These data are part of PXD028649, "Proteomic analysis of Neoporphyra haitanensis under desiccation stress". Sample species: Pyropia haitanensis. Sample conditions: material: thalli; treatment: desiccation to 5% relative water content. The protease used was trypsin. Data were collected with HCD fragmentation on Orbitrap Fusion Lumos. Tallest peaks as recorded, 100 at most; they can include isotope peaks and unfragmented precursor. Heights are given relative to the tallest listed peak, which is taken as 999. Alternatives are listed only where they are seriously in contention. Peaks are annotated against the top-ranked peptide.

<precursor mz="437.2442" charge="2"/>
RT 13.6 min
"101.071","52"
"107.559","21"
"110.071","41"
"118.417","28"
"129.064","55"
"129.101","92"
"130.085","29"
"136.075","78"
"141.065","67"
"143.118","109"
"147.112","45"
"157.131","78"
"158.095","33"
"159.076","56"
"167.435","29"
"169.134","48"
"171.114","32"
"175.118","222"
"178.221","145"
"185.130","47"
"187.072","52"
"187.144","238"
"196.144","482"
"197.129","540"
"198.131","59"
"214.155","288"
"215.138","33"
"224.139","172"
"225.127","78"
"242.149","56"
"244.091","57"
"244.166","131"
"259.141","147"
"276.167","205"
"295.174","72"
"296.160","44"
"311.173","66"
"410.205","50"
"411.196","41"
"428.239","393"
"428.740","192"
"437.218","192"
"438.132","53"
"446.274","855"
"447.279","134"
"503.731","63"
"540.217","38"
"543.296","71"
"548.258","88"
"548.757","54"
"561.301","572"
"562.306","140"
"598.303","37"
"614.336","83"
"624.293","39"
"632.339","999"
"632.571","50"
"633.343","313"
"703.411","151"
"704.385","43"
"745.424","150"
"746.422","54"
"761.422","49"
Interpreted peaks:
y1 +R: 175.118
y2 +T: 276.167
y4 +GI: 446.274
y5 +D: 561.301
y6 +A: 632.339
y7 +L: 745.424
b2 +QL: 242.149
y1-NH3: 158.095
y2-NH3: 259.141
y5-H2O: 543.296
y6-H2O: 614.336
b2-H2O: 224.139
b2-NH3: 225.127
b3-H2O: 295.174
b3-NH3: 296.160
b4-H2O: 410.205
a1: 101.071
a2: 214.155
p-H2O²⁺: 428.239
internal-GI-CO: 143.118
internal-AD-CO: 159.076
internal-GI: 171.114
internal-LA: 185.130
internal-AD: 187.072
internal-IT-CO: 187.144
internal-IT-H2O: 197.129
internal-IT: 215.138
internal-IT-H2O M+1: 198.131
p-H2O²⁺ M+1: 428.740
y4 M+1: 447.279
y5 M+1: 562.306
y6 M+1: 633.343
y7 M+1: 746.422
Best hit: QLADGITR (0.99)
Mods: none | Elemental formula: C36H64N12O13 | Calculated monoisotopic mass: 872.4716 Da | Precursor mass error: +2.6 ppm | Matched intensity: 73% | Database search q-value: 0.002